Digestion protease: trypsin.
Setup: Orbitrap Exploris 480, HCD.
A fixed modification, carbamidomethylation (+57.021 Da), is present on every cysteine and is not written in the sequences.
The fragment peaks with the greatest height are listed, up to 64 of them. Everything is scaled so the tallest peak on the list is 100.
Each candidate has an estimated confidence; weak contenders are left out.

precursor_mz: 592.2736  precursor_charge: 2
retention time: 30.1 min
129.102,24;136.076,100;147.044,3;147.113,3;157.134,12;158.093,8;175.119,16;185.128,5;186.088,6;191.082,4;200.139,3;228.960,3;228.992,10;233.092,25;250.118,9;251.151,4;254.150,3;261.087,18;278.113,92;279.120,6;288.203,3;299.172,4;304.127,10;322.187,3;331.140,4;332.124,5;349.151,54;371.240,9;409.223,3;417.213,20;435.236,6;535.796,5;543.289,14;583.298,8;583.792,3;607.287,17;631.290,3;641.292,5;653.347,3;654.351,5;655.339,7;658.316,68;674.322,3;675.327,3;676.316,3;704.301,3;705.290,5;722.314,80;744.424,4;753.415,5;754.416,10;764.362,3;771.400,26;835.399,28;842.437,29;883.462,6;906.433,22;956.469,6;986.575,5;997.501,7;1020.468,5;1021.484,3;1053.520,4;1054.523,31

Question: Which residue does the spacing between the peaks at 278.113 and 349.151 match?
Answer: The difference is 71.038, which corresponds to alanine (A), residue mass 71.037.

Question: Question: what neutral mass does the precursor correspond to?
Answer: 1182.533 Da, i.e. (m/z − 1.00728) × 2.

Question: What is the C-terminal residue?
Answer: That is arginine (R).

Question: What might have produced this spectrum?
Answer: YNAIN[+0.9840]GDM[+15.9949]IR
How sure: confident

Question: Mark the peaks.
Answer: 136.076 is imm(Y) | 157.134 is int. AI-CO | 158.093 is y1-NH3 | 175.119 is y1 | 185.128 is int. AI | 186.088 is int. NA | 250.118 is a2 | 261.087 is b2-NH3 | 278.113 is b2 | 288.203 is y2 | 299.172 is int. NAI | 331.140 is b3-H2O | 332.124 is b3-NH3 | 349.151 is b3 | 371.240 is y3-CH4SO | 435.236 is y3 | 543.289 is y5-CH4SO | 607.287 is y5 | 658.316 is y6-CH4SO | 704.301 is y6-H2O | 705.290 is y6-NH3 | 722.314 is y6 | 771.400 is y7-CH4SO | 835.399 is y7 | 842.437 is y8-CH4SO | 906.433 is y8 | 1020.468 is y9

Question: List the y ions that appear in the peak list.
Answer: y1, y2, y3, y5, y6, y7, y8 and y9.

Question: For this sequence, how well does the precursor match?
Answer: We calculate m/z 592.2742, so the error is -1.1 ppm.